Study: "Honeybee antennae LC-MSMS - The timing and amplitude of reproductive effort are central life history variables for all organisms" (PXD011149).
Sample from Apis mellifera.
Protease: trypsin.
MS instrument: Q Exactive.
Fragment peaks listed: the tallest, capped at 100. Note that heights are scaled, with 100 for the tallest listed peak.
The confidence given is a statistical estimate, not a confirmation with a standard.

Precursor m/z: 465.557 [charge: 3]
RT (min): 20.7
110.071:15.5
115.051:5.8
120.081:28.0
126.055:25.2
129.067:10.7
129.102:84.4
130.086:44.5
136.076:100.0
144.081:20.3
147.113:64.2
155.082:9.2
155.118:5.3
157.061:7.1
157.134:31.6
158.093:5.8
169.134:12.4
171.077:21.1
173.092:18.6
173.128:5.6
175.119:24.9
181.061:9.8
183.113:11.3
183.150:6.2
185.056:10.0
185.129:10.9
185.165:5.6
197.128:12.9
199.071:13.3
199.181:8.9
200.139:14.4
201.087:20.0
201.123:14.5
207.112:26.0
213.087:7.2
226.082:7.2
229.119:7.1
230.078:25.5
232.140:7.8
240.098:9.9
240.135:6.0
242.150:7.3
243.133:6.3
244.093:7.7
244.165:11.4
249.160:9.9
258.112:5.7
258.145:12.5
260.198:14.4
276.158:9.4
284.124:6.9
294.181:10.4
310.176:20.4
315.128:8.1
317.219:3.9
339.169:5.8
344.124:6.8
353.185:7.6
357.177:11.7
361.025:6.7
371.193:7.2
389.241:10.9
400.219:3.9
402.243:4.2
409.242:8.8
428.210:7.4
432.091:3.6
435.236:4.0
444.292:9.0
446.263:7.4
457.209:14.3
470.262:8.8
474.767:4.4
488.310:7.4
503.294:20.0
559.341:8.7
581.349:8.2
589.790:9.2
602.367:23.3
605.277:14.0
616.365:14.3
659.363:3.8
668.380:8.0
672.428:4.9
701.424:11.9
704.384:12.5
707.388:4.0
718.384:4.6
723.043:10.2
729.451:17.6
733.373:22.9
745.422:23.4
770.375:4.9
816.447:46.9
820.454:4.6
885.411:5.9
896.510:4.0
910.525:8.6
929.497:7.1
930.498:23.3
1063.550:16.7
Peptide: ESDDQLREQFK
P(correct): 0.99
PTMs: none; Molecular formula: C58H91N17O23; Monoisotopic mass: 1393.6474 Da; Explained intensity: 20%; Bonds covered: 7 of 10; Precursor neutral mass: 1393.649 Da
Matched peaks: {"y1": 147.11, "y2": 294.18, "y5": 707.39, "y6": 820.45, "y7++": 474.77, "y8": 1063.55, "y9++": 589.79, "y1-H2O": 129.10, "y1-NH3": 130.09, "b2-H2O": 199.07, "imm(F)": 120.08}